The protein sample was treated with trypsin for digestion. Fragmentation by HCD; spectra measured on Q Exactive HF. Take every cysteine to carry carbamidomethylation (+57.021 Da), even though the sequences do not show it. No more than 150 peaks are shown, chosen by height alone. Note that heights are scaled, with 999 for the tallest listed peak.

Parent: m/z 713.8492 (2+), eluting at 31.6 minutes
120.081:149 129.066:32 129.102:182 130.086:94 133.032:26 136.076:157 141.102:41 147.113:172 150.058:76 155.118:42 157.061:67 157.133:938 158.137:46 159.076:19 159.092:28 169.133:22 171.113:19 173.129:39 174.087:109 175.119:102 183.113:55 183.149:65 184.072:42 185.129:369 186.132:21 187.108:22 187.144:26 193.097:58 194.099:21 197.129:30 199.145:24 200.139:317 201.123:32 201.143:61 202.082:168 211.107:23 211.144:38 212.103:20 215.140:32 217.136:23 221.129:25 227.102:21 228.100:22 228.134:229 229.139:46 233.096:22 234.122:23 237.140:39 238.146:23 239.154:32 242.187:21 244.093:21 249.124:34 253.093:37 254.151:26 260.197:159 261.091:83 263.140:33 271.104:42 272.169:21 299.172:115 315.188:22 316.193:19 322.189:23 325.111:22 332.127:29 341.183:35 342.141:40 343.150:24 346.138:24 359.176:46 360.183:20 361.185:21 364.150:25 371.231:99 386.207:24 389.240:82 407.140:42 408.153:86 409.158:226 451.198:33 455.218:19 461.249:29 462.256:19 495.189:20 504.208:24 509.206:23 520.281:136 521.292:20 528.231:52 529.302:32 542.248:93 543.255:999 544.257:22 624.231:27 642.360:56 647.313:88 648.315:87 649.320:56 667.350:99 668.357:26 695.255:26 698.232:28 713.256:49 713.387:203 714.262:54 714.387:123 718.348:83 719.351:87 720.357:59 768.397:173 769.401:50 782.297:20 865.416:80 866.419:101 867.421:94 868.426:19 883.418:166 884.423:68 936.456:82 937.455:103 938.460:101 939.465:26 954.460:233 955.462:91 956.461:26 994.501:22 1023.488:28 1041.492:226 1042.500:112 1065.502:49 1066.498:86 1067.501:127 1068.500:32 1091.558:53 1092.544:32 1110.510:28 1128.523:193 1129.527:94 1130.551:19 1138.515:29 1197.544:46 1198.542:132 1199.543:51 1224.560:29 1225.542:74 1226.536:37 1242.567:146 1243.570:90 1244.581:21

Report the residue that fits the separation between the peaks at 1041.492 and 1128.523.
Peak-to-peak difference 87.031; matches serine (S), residue mass 87.032.

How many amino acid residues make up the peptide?
13 residues.

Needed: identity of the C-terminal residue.
Lysine, symbol K.

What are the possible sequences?
1. ALNSSADTFMELK (almost certain, 99%)

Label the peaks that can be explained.
120.081 imm(F); 129.102 y1-H2O; 130.086 y1-NH3; 147.113 y1; 157.133 a2; 158.137 a2+i; 159.076 int SA; 174.087 int NS-CO; 184.072 int NS-H2O; 185.129 b2; 186.132 b2+i; 200.139 int LN-CO; 201.143 int LN-CO+i; 202.082 int NS; 221.129 int TF-CO; 228.134 int LN; 229.139 int LN+i; 233.096 int ME-CO; 242.187 y2-H2O; 249.124 int TF; 260.197 y2; 261.091 int ME; 299.172 b3; 346.138 int DTF-H2O; 364.150 int DTF; 371.231 y3-H2O; 386.207 b4; 389.240 y3; 495.189 int DTFM; 509.206 int TFME; 520.281 y4; 667.350 y5; 668.357 y5+i; 768.397 y6; 769.401 y6+i; 865.416 y7-H2O; 883.418 y7; 884.423 y7+i; 936.456 y8-H2O; 954.460 y8; 955.462 y8+i; 956.461 y8+2i; 1023.488 y9-H2O; 1041.492 y9; 1042.500 y9+i; 1110.510 y10-H2O; 1128.523 y10; 1129.527 y10+i; 1224.560 y11-H2O; 1225.542 y11-NH3; 1226.536 y11-NH3+i; 1242.567 y11; 1243.570 y11+i; 1244.581 y11+2i

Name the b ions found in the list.
b2, b3 and b4.

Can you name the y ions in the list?
y1, y2, y3, y4, y5, y6, y7, y8, y9, y10 and y11.

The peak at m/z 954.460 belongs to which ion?
m/z 954.460 is due to y8, that is, the last 8 residues (ADTFMELK), charge 1+.

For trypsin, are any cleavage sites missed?
Missed sites: 0.